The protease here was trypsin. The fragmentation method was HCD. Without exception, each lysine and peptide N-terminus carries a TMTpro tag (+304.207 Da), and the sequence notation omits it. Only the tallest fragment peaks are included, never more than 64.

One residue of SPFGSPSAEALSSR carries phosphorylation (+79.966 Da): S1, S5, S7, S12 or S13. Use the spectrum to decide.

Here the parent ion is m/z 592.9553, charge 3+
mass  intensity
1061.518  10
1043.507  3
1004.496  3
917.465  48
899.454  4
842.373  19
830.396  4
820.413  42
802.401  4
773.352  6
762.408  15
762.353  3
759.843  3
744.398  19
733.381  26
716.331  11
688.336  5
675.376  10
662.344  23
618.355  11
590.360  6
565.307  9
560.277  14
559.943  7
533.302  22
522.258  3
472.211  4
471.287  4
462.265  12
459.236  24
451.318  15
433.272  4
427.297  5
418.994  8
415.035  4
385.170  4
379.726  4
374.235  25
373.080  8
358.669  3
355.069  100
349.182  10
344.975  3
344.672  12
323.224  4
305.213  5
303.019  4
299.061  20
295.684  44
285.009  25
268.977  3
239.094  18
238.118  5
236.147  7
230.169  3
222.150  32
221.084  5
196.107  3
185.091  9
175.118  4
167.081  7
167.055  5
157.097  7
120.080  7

Assigned site S1: S[Phospho]PFGSPSAEALSSR. Ion(s) b3 at 716.331, b4 at 773.352 and y11 at 1061.518: match for S1, no match for S5. Checked against y9(2+) at 459.236, y8 at 820.413 and y9 at 917.465: S1 fits, no fit for S7. What is seen for y7 at 733.381, y8 at 820.413 and y9 at 917.465 fits S1 and does not fit S12.

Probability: 0.99
Labelled peaks:
175.118: y1
349.182: y3
462.265: y4
533.302: y5
662.344: y6
733.381: y7
820.413: y8
917.465: y9
459.236: y9(2+)
1004.496: y10
1061.518: y11
472.211: b1
716.331: b3
773.352: b4
802.401: y8-H2O
899.454: y9-H2O
1043.507: y11-H2O
522.258: y11-H2O(2+)
471.287: b2-H3PO4
618.355: b3-H3PO4
675.376: b4-H3PO4
762.408: b5-H3PO4
842.373: b5-H2O
688.336: a3
157.097: int. SP-CO
167.081: int. SP-H2O
185.091: int. SP
385.170: int. PSAE
120.080: immonium F
305.213: intact tag